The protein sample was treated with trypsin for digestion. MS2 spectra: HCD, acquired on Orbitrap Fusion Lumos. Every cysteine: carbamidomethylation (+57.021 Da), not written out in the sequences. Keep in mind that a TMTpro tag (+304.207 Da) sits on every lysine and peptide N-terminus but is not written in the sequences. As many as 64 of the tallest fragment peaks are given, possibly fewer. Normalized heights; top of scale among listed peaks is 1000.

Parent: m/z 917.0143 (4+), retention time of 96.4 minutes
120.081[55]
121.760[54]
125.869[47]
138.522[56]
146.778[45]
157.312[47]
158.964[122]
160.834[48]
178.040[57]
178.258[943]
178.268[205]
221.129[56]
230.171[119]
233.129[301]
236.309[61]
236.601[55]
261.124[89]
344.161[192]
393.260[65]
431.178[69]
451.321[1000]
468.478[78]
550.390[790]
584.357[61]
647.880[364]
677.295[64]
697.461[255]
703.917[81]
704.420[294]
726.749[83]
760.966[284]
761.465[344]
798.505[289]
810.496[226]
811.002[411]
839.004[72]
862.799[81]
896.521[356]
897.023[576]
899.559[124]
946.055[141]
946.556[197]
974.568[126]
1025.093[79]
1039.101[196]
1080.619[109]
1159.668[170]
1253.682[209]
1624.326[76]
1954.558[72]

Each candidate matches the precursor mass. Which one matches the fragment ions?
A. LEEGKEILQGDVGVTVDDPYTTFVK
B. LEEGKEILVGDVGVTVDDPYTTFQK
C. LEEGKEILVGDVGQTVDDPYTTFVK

Answer: C

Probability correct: 0.99
Peak assignments: F immonium at 120.081, int(PY-CO) at 233.129, int(PY) at 261.124, int(TVDD) at 431.178, y1 at 451.321, y2 at 550.390, b6++ at 647.880, y3 at 697.461, b7++ at 704.420, b8++ at 760.966, b8++ isotope at 761.465, y4 at 798.505, b9++ at 810.496, b9++ isotope at 811.002, b10++ at 839.004, b11++ at 896.521, b11++ isotope at 897.023, y5 at 899.559, b12++ at 946.055, b12++ isotope at 946.556, b13++ at 974.568, b15-NH3++ at 1080.619, y7 at 1159.668, b18++ at 1253.682